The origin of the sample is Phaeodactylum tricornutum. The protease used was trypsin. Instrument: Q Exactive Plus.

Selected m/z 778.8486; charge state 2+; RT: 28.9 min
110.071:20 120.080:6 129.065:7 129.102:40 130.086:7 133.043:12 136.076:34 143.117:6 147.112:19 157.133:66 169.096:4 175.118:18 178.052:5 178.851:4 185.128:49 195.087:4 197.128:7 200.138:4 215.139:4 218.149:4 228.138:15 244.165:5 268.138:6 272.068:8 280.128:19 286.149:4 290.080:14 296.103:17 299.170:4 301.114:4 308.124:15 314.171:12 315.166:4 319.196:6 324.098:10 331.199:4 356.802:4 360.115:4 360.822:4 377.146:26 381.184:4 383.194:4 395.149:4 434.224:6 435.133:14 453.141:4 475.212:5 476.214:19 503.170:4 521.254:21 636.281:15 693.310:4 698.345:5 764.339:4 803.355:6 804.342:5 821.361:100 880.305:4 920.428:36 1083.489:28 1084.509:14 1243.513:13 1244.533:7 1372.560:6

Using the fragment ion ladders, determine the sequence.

Taking the precursor at m/z 778.8486 with its charge of 2+, we get a neutral mass of 1555.683 Da.

The y ladder begins at 19.018 (water plus a proton) and is read from the C-terminus:
y1 147.112: +128.094 = K
y2 218.149: +71.037 = A
y3 319.196: +101.047 = T
y4 434.224: +115.028 = D
y5 521.254: +87.030 = S
y6 636.281: +115.027 = D
y7 764.339: +128.058 = Q
y8 821.361: +57.022 = G
y9 920.428: +99.067 = V
y10 1083.489: +163.061 = Y
y11 1243.513: +160.024 = C(+57.02)
y12 1372.560: +129.047 = E
From: last y ion; to: whole peptide (MH+); difference: 184.13 = a gap that fits A + L/I (order open)

b series, N-terminal residue first, counted from a proton (1.007):
b2 185.128: +184.121 = a gap that fits A + L/I (order open)
b3 314.171: +129.043 = E

The steps fix [184.121]EC[Carbamidomethyl]YVGQDSDTAK, where a mass stands for residues that they leave open.

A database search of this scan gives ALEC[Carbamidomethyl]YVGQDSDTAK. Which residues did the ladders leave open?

184.121 Da is AL, whose residues add up to 184.121.
The whole peptide comes to 1555.682 Da, against 1555.683 measured.

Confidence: secure
What each peak is: 147.11: y1; 218.15: y2; 319.20: y3; 434.22: y4; 521.25: y5; 636.28: y6; 764.34: y7; 821.36: y8; 920.43: y9; 1083.49: y10; 1243.51: y11; 1372.56: y12; 185.13: b2; 314.17: b3; 129.10: y1-H2O; 130.09: y1-NH3; 200.14: y2-H2O; 803.36: y8-H2O; 157.13: a2; 272.07: internal EC[Carbamidomethyl]-H2O; 290.08: internal EC[Carbamidomethyl]; 296.10: internal C[Carbamidomethyl]Y-CO; 301.11: internal GQD; 324.10: internal C[Carbamidomethyl]Y; 435.13: internal EC[Carbamidomethyl]Y-H2O; 453.14: internal EC[Carbamidomethyl]Y; 133.04: C(cam) immonium; 136.08: Y immonium